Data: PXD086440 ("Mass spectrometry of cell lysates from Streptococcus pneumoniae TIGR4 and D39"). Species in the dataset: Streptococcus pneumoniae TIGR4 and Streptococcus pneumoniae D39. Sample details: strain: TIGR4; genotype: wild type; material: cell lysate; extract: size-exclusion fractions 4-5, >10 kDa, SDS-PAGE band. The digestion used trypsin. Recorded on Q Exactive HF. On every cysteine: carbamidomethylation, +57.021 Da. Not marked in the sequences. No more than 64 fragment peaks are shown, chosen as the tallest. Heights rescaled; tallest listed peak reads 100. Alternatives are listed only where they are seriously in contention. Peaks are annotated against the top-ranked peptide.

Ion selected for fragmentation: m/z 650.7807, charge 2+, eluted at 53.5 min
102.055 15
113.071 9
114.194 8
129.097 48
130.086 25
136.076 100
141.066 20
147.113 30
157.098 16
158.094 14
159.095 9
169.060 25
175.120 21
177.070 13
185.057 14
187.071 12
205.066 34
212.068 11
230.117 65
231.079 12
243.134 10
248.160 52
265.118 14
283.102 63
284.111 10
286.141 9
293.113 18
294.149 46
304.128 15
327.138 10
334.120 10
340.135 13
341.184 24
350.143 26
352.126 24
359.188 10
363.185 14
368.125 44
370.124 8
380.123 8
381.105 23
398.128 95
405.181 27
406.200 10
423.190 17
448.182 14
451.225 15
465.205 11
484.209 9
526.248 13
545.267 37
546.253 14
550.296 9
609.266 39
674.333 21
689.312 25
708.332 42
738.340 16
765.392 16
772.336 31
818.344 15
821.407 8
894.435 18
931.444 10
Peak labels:
102.055,a1
130.086,y1-NH3
136.076,immonium Y
147.113,y1
169.060,b2-H2O
187.071,b2
283.102,b3-H2O
294.149,y2
398.128,b4-H2O
405.181,y3-H2O
423.190,y3
545.267,y4-CH4SO
609.266,y4
708.332,y5-CH4SO
772.336,y5
Possible identities:
1) EGNDLYWEM[+15.9949]K: 0.99
Mods: oxidation on M9; Chemical formula: C57H81N13O20S; Theoretical neutral mass: 1299.5442 Da; Precursor error: +2.1 ppm; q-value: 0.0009; Protein: ATP synthase subunit beta (atpD, Q04HT9); Position in protein: 191-200; Organism: Streptococcus pneumoniae; Order taken from the database: E1-G2, N3-L5
Apparently also in the isolation window: M[+15.9949]GYIEYYDTK, charge 2, m/z 649.78; its peaks: b2 205.066, y2 248.160, y3 363.185, b3 368.125, y4 526.248, y5 689.312, y7 931.444